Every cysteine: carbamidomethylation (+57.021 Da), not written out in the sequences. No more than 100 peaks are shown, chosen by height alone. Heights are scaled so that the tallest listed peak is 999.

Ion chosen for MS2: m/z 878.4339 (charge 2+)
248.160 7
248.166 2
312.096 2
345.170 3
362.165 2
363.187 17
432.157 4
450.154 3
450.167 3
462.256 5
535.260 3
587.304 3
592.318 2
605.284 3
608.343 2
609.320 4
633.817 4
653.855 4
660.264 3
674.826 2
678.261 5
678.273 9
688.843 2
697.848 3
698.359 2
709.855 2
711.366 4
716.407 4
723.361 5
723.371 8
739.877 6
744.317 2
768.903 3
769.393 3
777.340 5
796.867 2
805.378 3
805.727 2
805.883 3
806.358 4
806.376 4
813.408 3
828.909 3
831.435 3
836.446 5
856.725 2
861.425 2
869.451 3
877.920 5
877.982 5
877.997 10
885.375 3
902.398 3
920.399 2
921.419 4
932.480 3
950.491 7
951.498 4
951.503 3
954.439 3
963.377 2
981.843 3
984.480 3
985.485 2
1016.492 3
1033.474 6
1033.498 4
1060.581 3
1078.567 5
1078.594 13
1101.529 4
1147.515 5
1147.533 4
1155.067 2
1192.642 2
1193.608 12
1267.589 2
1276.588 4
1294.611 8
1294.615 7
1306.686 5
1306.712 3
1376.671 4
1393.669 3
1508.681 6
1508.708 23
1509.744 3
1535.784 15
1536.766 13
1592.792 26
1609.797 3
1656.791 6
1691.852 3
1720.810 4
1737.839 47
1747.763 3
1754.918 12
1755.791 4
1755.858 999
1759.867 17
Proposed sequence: YGGGDLDKNLNFVN[+0.9840]TK - likely, 80%; or YGGGDLDKN[+0.9840]LNFVNTK - long shot, 5%; or other - long shot, 15%
Same sequence; the site is what is uncertain.
Observed mass: 1754.853 Da
Assignments (first sequence):
m/z 248.160: y2
m/z 363.187: y3
m/z 462.256: y4
m/z 609.320: y5
m/z 723.371: y6
m/z 836.446: y7
m/z 950.491: y8
m/z 1078.594: y9
m/z 1193.608: y10
m/z 1306.712: y11
m/z 653.855: y11++
m/z 711.366: y12++
m/z 739.877: y13++
m/z 1535.784: y14
m/z 1592.792: y15
m/z 450.167: b5
m/z 678.273: b7
m/z 806.376: b8
m/z 920.399: b9
m/z 1033.498: b10
m/z 1147.533: b11
m/z 1294.611: b12
m/z 1393.669: b13
m/z 1508.708: b14
m/z 805.378: b15++
m/z 932.480: y8-H2O
m/z 1060.581: y9-H2O
m/z 432.157: b5-H2O
m/z 660.264: b7-H2O
m/z 902.398: b9-H2O
m/z 1276.588: b12-H2O
m/z 1376.671: b13-NH3
m/z 796.867: b15-NH3++
m/z 1755.858: prec
m/z 805.883: b15++ isotope
m/z 951.498: y8 isotope

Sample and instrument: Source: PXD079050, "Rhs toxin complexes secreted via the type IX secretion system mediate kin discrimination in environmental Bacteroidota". organism=Chryseobacterium nematophagum. Sample details: material: culture supernatant (secreted proteins); time: overnight culture; extract: TCA precipitation. Enzyme: trypsin. The spectra were recorded on timsTOF HT.